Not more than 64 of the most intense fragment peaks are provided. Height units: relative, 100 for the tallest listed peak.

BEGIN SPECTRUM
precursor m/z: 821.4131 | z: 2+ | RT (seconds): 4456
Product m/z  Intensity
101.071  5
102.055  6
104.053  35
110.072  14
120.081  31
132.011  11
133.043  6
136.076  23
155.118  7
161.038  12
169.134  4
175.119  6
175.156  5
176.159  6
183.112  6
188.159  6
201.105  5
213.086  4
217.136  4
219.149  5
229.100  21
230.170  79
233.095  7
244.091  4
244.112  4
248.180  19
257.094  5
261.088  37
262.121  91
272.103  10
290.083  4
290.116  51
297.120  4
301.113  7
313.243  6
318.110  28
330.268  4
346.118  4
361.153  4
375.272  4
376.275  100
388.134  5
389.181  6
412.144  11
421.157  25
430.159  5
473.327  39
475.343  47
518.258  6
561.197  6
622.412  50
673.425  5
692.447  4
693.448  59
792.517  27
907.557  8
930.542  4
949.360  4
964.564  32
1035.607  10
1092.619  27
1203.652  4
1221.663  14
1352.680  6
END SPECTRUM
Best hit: C(+57.02)LM(+15.99)EGAGDVAFVK(+229.16), probability 0.99
Modified residues: carbamidomethylation on C1, oxidation on M3 and a TMT 6/10/11-plex tag on K13
Elemental formula: C68[13C]4H117N16[15N]O22S2
Theoretical neutral mass: 1640.8105 Da
Precursor error: +0.7 ppm
Cleavages seen: 9 of 12
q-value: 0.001
Protein match: Serotransferrin (TF, Q29443)
Peak identities:
376.275 → y1
230.170 → tag ion
693.448 → y4
622.412 → y3
475.343 → y2
104.053 → M immonium
964.564 → y7
120.081 → F immonium
792.517 → y5
1092.619 → y9
421.157 → b3
1221.663 → y10
1035.607 → y8
301.113 → int. GAGD
133.043 → a1
102.055 → E immonium
244.091 → int. AGD
1203.652 → y10-H2O

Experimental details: Biological source: Bos taurus. Sample conditions: strain: Holstein; material: blood plasma. Enzymatic digestion was performed using trypsin. Instrument of acquisition: Q Exactive Plus.